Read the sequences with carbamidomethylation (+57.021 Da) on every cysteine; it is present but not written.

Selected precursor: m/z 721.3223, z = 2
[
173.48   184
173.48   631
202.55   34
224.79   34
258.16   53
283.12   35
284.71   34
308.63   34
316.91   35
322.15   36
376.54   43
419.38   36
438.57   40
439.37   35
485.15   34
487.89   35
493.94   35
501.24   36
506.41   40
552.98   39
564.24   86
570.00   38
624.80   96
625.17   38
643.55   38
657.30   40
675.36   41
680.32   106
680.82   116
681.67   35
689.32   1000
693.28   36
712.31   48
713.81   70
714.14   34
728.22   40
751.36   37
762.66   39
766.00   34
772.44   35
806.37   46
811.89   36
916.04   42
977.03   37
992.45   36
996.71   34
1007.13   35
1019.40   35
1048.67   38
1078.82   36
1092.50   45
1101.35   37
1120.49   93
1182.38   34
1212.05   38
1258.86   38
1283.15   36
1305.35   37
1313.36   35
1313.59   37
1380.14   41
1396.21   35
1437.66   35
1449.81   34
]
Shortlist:
1. ERYDEIANEM[+15.9949]R (0.90)
Calculated monoisotopic mass: 1440.6303 Da | Precursor mass error: -0.2 ppm | Order not shown by the fragments: E1-D4, A7-E9, M10-R11
Peak assignments: precursor-CH4SO(2+) (689.32) | b9 (1120.49) | b4 (564.24) | a2 (258.16) | precursor-H2O(2+) (712.31) | b6 (806.37) | a9 (1092.50) | y2 (322.15) | b5 (693.28) | y4-CH4SO (501.24)

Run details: The sample was obtained from Chlamydomonas reinhardtii. Sample details: material: soluble secretome of mating gametes; extract: SDS-PAGE gel slice, tryptic digest. Digestion protease: trypsin. Instrument used: Orbitrap Fusion. Fragmentation used: HCD.